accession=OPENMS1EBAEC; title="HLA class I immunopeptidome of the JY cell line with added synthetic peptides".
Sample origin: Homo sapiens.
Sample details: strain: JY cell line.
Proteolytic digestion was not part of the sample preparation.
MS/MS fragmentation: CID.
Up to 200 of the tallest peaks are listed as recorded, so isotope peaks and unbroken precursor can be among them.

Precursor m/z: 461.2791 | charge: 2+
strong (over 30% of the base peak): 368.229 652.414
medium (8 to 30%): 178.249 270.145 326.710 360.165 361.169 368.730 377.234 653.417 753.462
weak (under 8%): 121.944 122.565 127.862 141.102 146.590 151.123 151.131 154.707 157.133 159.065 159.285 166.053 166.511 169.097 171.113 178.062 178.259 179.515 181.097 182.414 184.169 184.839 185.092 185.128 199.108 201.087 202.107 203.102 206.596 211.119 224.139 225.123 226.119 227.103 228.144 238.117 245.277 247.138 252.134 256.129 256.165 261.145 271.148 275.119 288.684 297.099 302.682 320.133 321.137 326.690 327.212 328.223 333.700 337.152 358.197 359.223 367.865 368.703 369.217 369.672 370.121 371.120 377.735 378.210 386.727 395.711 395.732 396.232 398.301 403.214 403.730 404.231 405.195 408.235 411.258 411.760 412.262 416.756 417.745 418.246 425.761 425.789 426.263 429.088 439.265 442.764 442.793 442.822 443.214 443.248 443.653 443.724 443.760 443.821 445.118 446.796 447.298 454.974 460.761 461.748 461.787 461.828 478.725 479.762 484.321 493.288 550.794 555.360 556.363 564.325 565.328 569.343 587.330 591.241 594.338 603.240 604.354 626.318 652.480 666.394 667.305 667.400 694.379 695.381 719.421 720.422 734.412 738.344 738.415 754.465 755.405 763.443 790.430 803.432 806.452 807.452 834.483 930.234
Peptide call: APTPARPVL 99%
Modifications: none | Chemical formula: C42H72N12O11 | Calculated mass: 920.5444 Da | Precursor error: -0.8 ppm | Share of listed intensity explained: 61% | Bonds covered: 7 of 8 | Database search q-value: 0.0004 | Protein match: Solute carrier family 52, riboflavin transporter, member 2 (SLC52A2, Q9HAB3) | Stretches of unproven order: P7-V8
Assigned peaks: 328.223 y(3), 484.321 y(4), 555.360 y(5), 652.414 y(6), 326.710 y(6)^2, 753.462 y(7), 377.234 y(7)^2, 425.761 y(8)^2, 169.097 b(2), 270.145 b(3), 594.338 b(6), 395.732 b(8)^2, 368.229 y(7)-H2O^2, 416.756 y(8)-H2O^2, 252.134 b(3)-H2O, 386.727 b(8)-H2O^2, 141.102 a(2), 171.113 int PT-CO, 181.097 int PT-H2O, 199.108 int PT, 228.144 int AR, 271.148 b(3) isotope, 327.212 y(6)^2 isotope, 368.730 y(7)-H2O^2 isotope, 377.735 y(7)^2 isotope, 396.232 b(8)^2 isotope, 426.263 y(8)^2 isotope, 556.363 y(5) isotope, 653.417 y(6) isotope, 754.465 y(7) isotope